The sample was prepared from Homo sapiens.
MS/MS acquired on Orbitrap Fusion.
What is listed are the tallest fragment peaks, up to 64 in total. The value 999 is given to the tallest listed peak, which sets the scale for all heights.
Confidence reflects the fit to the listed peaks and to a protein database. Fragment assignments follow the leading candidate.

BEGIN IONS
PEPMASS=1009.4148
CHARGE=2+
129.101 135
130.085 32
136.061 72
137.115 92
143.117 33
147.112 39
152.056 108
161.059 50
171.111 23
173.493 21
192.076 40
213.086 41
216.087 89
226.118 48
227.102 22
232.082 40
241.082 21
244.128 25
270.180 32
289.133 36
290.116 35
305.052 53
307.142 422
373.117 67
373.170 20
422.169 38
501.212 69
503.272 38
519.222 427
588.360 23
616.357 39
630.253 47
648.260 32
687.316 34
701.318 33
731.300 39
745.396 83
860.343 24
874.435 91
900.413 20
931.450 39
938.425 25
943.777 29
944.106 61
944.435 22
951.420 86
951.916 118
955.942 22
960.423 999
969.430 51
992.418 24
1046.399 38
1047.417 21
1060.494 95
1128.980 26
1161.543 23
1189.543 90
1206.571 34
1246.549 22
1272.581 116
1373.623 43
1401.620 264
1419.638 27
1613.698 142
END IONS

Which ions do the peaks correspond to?
147.11  y1+ +K
307.14  y2+ +C[+57.0215]
422.17  y3+ +D
519.22  y4+ +P
648.26  y5+ +E
503.27  b4+
616.36  b5+ +L
745.40  b6+ +E
874.44  b7+ +E
931.45  b8+ +G
1060.49  b9+ +E
1189.54  b10+ +E
129.10  y1-H2O+
130.09  y1-NH3+
289.13  y2-H2O+
290.12  y2-NH3+
501.21  y4-H2O+
630.25  y5-H2O+
731.30  y6-H3PO4+
860.34  y7-H3PO4+
1046.40  y9-H3PO4+
1272.58  b11-H3PO4+
1401.62  b12-H3PO4+
701.32  b12-H3PO4++
1613.70  b14-H3PO4+
588.36  a5+
1161.54  a10+
960.42  precursor-H3PO4++
213.09  PD internal
227.10  EP internal
373.12  PDC[+57.0215] internal
1047.42  y9-H3PO4+ 13C

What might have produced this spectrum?
RAFQLEEGEET[+79.9663]EPDC[+57.0215]K
Posterior probability: 99%

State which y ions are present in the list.
y1, y2, y3, y4 and y5.

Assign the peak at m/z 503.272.
m/z 503.272 is identified as b4+, representing the first 4 residues (RAFQ), charge 1+.

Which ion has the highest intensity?
m/z 960.423 is precursor-H3PO4++: the whole peptide after loss of phosphoric acid.

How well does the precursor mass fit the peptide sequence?
Expected m/z 1009.4141; deviation +0.7 ppm.